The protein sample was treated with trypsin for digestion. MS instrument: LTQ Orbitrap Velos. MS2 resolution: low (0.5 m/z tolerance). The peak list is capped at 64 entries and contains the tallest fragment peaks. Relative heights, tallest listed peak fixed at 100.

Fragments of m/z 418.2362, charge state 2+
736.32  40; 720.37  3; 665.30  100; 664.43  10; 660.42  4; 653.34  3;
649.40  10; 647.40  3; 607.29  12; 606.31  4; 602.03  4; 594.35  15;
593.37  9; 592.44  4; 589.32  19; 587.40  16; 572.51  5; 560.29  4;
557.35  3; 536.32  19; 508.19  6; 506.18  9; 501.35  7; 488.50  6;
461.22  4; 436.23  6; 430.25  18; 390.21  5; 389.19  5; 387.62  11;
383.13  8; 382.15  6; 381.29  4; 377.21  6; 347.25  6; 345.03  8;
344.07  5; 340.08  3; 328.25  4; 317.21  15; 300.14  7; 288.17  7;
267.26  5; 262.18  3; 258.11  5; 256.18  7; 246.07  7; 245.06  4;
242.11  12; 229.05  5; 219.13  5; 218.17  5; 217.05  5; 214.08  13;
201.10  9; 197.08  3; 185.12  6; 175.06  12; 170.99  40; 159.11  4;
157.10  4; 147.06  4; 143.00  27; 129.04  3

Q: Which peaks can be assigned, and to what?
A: 147.06: y1 +K; 389.19: y3 +LE; 536.32: y4 +F; 665.30: y5 +E; 736.32: y6 +A; 170.99: b2 +VA; 300.14: b3 +E; 560.29: b5 +FL; 129.04: y1-H2O; 258.11: y2-H2O; 143.00: a2

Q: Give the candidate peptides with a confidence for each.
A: VAEFLEK
Chance of being right: 0.99